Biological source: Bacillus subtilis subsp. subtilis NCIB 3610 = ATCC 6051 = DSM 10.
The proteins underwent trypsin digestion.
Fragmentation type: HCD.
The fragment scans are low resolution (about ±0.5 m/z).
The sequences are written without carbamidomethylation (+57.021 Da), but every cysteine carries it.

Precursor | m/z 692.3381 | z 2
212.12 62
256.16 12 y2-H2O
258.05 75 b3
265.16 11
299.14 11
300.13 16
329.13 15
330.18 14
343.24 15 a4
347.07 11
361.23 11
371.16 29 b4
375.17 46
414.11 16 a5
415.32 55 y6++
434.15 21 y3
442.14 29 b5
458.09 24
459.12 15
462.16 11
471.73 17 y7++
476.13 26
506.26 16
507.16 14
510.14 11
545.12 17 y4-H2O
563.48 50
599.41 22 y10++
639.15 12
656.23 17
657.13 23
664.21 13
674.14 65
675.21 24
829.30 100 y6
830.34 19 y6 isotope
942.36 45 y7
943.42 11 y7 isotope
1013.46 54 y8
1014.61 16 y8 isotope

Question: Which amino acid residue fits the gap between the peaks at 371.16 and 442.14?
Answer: It works out to 70.98, which fits alanine (A) (residue mass 71.04).

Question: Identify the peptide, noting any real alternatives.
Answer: ADALAIHEECVR (0.99)

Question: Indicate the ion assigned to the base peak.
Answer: m/z 829.30: y6, the last 6 residues (HEECVR), charge 1+.

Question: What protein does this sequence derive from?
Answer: 2,3-diketo-5-methylthiopentyl-1-phosphate enolase (mtnW, O31666), residues 305 to 316.

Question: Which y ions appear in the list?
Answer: y3, y6, y7, y8 and y10.